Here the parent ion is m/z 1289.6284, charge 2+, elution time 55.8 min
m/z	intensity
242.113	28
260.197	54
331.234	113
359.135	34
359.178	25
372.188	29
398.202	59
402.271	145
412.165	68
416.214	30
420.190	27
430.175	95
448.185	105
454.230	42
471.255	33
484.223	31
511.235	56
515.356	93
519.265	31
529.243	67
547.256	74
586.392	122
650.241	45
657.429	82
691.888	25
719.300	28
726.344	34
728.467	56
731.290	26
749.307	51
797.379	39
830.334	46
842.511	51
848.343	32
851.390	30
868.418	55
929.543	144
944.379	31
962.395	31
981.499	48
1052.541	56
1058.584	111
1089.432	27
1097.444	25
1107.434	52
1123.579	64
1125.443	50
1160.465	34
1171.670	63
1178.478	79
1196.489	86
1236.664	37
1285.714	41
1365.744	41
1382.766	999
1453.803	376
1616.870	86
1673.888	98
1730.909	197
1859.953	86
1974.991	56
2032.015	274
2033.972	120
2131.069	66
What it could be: {"GMSTAVGDEGGYAPNLESNAAALAAIK": "almost certain, 99%"}
Molecular formula: C109H176N30O40S
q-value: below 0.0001
Protein match: Enolase (eno, Q7N835)
Protein positions: 201-227
Species: Photorhabdus laumondii
Stretches of unproven order: G1-A5, I26-K27
Interpreted peaks:
260.197  y(2)
331.234  y(3)
359.135  b(4)-H2O
402.271  y(4)
420.190  a(5)
430.175  b(5)-H2O
448.185  b(5)
454.230  int PNLE
515.356  y(5)
519.265  a(6)
529.243  b(6)-H2O
547.256  b(6)
586.392  y(6)
657.429  y(7)
691.888  y(14)²⁺
719.300  b(8)
728.467  y(8)
830.334  b(9)-H2O
842.511  y(9)
848.343  b(9)
929.543  y(10)
944.379  b(11)-H2O
962.395  b(11)
1058.584  y(11)
1097.444  a(12)
1107.434  b(12)-H2O
1125.443  b(12)
1171.670  y(12)
1178.478  b(13)-H2O
1196.489  b(13)
1285.714  y(13)
1365.744  y(14)-NH3
1382.766  y(14)
1453.803  y(15)
1616.870  y(16)
1673.888  y(17)
1730.909  y(18)
1859.953  y(19)
1974.991  y(20)
2032.015  y(21)
2131.069  y(22)

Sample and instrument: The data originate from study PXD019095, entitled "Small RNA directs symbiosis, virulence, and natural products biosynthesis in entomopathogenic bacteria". The sample was obtained from Photorhabdus laumondii. Proteins were subjected to digestion with trypsin. Measured on Q Exactive.